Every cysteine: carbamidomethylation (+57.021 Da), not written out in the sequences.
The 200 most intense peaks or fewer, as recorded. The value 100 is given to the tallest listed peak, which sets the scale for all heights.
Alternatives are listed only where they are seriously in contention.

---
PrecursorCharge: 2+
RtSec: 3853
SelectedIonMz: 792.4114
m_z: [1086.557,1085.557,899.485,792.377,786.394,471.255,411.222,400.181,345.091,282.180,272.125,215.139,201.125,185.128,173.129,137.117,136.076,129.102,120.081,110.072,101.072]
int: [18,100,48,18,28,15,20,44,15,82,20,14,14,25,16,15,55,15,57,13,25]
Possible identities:
#1 VGDQVWLFIDEPR(+10.01) (0.99)
Modified residues: a heavy SILAC label on R13 | Formula: C67[13C]6H108N14[15N]4O21 | Calculated monoisotopic mass: 1582.8019 Da | Mass error: +4.0 ppm | Intensity explained: 74% | Bond coverage: 8 of 12 | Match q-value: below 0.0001 | Protein match: Alanine--tRNA ligase, cytoplasmic (AARS1, P49588) | Observed mass: 1582.808 Da
Annotation:
101.072  immonium Q
120.081  immonium F
129.102  a2
185.128  y1
272.125  b3
282.180  y2
400.181  b4
411.222  y3
786.394  y6
899.485  y7
1085.557  y8
1086.557  y8 iso1

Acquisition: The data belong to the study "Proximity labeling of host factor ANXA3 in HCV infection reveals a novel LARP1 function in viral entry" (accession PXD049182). The study looks for host proteins near annexin A3 (ANXA3) in hepatitis C virus-infected hepatoma cells, using BioID2 proximity labeling with SILAC quantification. ANXA3-BioID2 or BioID2-only cells, HCV-infected or uninfected, were biotin-labeled. Sample details: organism: Homo sapiens; hepatitis C virus; strain: Huh7.5; material: cell lysate streptavidin pull-down; extract: biotinylated proteins, streptavidin enrichment, in-gel trypsin digest. Proteins were digested with trypsin. The spectra come from Q Exactive, and fragmentation was by HCD.